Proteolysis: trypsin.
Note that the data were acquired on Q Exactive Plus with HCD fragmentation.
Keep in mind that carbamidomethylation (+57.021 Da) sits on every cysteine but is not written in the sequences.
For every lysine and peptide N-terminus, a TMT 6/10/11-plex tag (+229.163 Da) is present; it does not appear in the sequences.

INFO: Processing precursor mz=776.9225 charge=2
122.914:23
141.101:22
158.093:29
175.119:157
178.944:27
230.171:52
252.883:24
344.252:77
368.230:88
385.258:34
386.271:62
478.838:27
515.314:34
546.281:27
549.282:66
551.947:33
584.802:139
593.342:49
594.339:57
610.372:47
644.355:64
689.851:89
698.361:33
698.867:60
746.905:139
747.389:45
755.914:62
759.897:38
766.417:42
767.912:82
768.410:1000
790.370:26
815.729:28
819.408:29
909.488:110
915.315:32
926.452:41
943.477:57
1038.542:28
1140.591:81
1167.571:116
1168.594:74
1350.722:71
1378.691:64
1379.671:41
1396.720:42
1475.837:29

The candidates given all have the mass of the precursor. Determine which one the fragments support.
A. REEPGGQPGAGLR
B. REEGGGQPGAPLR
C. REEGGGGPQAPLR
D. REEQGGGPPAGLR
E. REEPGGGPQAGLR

B fits best. b and y ions matched in the spectrum: 7 for A, 13 for B, 11 for C, 9 for D and 7 for E.

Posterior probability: 99%
Assigned peaks: {"158.093": "y1-NH3+", "175.119": "y1+", "230.171": "intact tag", "368.230": "y3-NH3+", "385.258": "y3+", "386.271": "b1+", "515.314": "b2+", "549.282": "b9++", "584.802": "b10++", "593.342": "y6-NH3+", "610.372": "y6+", "644.355": "b3+", "767.912": "precursor-H2O++", "768.410": "precursor-NH3++", "909.488": "y10+", "926.452": "b7-NH3+", "943.477": "b7+", "1038.542": "y11+", "1140.591": "a10+", "1167.571": "y12+", "1168.594": "b10+"}